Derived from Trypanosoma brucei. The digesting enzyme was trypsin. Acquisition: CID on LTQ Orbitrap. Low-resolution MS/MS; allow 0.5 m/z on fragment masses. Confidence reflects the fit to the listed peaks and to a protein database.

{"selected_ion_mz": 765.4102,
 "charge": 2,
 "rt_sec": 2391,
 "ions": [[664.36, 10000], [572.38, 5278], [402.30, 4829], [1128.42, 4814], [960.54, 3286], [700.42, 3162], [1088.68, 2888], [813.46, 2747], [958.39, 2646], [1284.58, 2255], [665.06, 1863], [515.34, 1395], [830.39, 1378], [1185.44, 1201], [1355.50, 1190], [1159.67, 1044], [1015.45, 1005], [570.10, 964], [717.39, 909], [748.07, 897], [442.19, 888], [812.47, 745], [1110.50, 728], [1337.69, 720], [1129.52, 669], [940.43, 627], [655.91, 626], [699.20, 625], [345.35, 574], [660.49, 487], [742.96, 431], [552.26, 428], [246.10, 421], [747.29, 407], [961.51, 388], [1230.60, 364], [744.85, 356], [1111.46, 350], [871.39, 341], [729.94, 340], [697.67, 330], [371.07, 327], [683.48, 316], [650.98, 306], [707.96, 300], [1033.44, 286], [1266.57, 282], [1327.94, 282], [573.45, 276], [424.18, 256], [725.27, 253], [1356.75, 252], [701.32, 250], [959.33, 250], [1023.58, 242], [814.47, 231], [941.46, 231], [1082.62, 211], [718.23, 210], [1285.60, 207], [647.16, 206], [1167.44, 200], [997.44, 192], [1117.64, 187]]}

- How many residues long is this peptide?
  15 residues long.

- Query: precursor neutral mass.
  Neutral mass: 1528.806 Da; formula: (m/z − 1.00728) × 2.

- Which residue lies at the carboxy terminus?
  Arginine, symbol R.

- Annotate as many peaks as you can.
  246.10 [y2], 345.35 [y3], 402.30 [y4], 515.34 [y5], 572.38 [y6], 700.42 [y7], 813.46 [y8], 960.54 [y9], 1088.68 [y10], 1159.67 [y11], 1230.60 [y12], 664.36 [y13^2+], 707.96 [y14^2+], 371.07 [b4], 442.19 [b5], 570.10 [b6], 717.39 [b7], 830.39 [b8], 958.39 [b9], 1015.45 [b10], 1128.42 [b11], 1185.44 [b12], 1284.58 [b13], 424.18 [b5-18], 552.26 [b6-18], 699.20 [b7-18], 812.47 [b8-18], 940.43 [b9-18], 997.44 [b10-18], 1110.50 [b11-18], 1167.44 [b12-18], 1266.57 [b13-18], 1337.69 [b14-18], 573.45 [y6 isotope], 701.32 [y7 isotope], 718.23 [b7 isotope], 814.47 [y8 isotope], 959.33 [b9 isotope], 961.51 [y9 isotope], 1129.52 [b11 isotope], 1285.60 [b13 isotope]

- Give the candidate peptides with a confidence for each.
  1. DSPAAQFLQGLGVAR, near certain, 99%

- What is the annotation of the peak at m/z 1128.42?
  Assignment for m/z 1128.42: b11, i.e. the first 11 residues (DSPAAQFLQGL), charge 1+.